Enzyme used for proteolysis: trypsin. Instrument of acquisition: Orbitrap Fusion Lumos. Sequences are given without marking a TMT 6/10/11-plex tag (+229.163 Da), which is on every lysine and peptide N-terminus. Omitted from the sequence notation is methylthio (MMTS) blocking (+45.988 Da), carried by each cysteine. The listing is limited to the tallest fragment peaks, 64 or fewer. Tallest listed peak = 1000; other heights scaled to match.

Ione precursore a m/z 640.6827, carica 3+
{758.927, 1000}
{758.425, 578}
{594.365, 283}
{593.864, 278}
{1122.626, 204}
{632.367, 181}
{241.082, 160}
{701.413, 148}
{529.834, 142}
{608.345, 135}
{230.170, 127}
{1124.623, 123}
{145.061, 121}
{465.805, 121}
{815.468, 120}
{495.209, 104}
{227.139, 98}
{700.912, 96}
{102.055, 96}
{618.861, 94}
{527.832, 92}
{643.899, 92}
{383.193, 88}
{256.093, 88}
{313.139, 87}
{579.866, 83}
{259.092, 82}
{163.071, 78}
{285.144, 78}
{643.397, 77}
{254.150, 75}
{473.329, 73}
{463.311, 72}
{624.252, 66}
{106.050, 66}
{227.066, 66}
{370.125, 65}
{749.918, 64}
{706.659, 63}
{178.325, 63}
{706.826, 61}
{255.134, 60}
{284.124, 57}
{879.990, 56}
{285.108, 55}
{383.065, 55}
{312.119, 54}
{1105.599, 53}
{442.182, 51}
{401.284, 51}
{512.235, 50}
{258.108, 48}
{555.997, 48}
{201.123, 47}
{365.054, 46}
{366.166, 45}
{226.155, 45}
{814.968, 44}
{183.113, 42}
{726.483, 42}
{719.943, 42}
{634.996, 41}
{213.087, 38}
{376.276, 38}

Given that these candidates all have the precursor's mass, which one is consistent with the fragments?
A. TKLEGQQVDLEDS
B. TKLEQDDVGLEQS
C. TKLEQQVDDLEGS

Choice C (TKLEQQVDDLEGS).

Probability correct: 99%
Assigned peaks: 106.050 (y1), 163.071 (y2), 401.284 (b3^2), 465.805 (b4^2), 529.834 (b5^2), 593.864 (b6^2), 643.397 (b7^2), 700.912 (b8^2), 758.425 (b9^2), 814.968 (b10^2), 145.061 (y2-H2O), 749.918 (b9-NH3^2), 102.055 (immonium E), 230.170 (tag ion), 594.365 (b6^2 13C), 643.899 (b7^2 13C), 701.413 (b8^2 13C), 758.927 (b9^2 13C)